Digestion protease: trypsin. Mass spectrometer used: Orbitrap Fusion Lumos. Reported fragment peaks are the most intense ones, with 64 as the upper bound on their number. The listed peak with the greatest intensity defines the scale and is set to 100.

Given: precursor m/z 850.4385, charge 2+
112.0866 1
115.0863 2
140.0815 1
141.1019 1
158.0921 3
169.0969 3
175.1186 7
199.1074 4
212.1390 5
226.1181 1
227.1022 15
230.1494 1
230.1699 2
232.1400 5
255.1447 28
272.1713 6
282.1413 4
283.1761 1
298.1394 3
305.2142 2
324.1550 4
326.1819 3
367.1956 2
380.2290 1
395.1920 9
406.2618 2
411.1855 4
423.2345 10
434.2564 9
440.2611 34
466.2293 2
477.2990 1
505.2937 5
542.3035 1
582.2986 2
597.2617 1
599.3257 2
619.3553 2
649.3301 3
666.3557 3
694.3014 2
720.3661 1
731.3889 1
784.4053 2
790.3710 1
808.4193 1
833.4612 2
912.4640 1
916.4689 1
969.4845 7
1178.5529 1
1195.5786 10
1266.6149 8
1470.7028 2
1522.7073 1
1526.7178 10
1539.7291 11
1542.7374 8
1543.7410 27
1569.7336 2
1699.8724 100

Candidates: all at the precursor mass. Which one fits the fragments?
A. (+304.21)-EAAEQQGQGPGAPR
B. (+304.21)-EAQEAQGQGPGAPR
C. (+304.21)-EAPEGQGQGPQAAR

Answer: C, (+304.21)-EAPEGQGQGPQAAR. A count of matched b and y ions gives 6 for A, 6 for B and 12 for C.

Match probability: 0.99
Peak labels:
p 1699.8724
y12 1195.5786
b1 434.2564
y13 1266.6149
y1 175.1186
y10 969.4845
b2 505.2937
y1-NH3 158.0921
a1 406.2618
y6 599.3257
y8 784.4053
y6-NH3 582.2986
tag ion 305.2142
y5 542.3035
y12-NH3 1178.5529
b4 731.3889
imm(R-NH3) 112.0866
y9 912.4640
b6 916.4689
a2 477.2990